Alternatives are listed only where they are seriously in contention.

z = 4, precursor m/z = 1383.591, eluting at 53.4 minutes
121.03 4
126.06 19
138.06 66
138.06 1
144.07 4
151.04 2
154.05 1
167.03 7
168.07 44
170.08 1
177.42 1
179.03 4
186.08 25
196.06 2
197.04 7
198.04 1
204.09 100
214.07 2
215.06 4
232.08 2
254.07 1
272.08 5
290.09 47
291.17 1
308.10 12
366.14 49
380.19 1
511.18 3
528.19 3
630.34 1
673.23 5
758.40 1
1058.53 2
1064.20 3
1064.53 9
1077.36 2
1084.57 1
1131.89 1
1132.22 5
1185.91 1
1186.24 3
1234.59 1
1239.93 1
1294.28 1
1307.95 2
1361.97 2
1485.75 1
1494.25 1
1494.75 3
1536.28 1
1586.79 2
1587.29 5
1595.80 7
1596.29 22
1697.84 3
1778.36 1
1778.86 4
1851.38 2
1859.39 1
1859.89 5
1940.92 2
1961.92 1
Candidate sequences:
#1 ELHHLQEQN[+2543.8526]VSNVFLDKEEFFIGSK, 0.90
PTMs: an N-glycan of composition HexNAc4Hex5NeuGc3 on N9; Theoretical neutral mass: 5530.3351 Da; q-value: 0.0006; Taxon: Mus musculus; Neutral mass: 5530.335 Da; Residues the ladder does not order: E1-H3, H4-L5, E7-D16, K17-I22, G23-K25
Interpreted peaks:
ox HexNAc fragment: 138.06
ox HexNAc fragment: 144.07
ox HexNAc-2H2O: 168.07
ox HexNAc-H2O: 186.08
ox HexNAc: 204.09
ox NeuGc-H2O: 290.09
y3: 291.17
ox NeuGc: 308.10
ox HexHexNAc: 366.14
b3: 380.19
ox Hex2HexNAc: 528.19
b5: 630.34
b6: 758.40
Y1(3+): 1064.20
Y1(3+)+i: 1064.53
y9: 1084.57
Y2(3+): 1131.89
Y2(3+)+i: 1132.22
Y3(3+): 1185.91
Y3(3+)+i: 1186.24
Y4(3+): 1239.93
Y0(2+): 1494.25
Y0(2+)+i: 1494.75
Y1(2+): 1595.80
Y1(2+)+i: 1596.29
Y3(2+): 1778.36
Y3(2+)+i: 1778.86
Y4(2+): 1859.39
Y4(2+)+i: 1859.89

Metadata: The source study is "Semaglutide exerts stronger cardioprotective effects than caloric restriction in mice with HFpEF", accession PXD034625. Origin (species): Mus musculus. Experimental condition: material: blood plasma. Proteolysis: trypsin. Fragmented using HCD.